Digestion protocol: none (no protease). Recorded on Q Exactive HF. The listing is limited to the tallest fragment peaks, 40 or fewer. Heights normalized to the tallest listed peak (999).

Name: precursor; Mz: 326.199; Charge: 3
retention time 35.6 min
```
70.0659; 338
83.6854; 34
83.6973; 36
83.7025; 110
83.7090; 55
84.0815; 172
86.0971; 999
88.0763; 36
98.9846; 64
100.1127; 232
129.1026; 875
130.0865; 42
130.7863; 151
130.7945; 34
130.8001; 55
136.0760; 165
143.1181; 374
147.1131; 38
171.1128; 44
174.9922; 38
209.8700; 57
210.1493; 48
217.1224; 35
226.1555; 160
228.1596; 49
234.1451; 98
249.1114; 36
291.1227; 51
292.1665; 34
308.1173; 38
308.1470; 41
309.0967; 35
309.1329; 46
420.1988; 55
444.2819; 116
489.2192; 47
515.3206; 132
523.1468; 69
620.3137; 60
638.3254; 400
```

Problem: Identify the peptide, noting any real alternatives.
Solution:
- GLYKAPLSK	99%

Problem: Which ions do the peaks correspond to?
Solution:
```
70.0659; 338 Imm-P
83.6854; 34 ?
83.6973; 36 ?
83.7025; 110 ?
83.7090; 55 ?
84.0815; 172 Imm-K-NH3
86.0971; 999 Imm-L/I
88.0763; 36 ?
98.9846; 64 ?
100.1127; 232 ?
129.1026; 875 y1-H2O
130.0865; 42 y1-NH3
130.7863; 151 ?
130.7945; 34 ?
130.8001; 55 ?
136.0760; 165 Imm-Y
143.1181; 374 a2
147.1131; 38 y1
171.1128; 44 b2
174.9922; 38 ?
209.8700; 57 ?
210.1493; 48 ?
217.1224; 35 ?
226.1555; 160 ?
228.1596; 49 ?
234.1451; 98 y2
249.1114; 36 ?
291.1227; 51 ?
292.1665; 34 internal YK
308.1173; 38 ?
308.1470; 41 ?
309.0967; 35 ?
309.1329; 46 ?
420.1988; 55 ?
444.2819; 116 y4
489.2192; 47 ?
515.3206; 132 y5
523.1468; 69 ?
620.3137; 60 ?
638.3254; 400 ?
```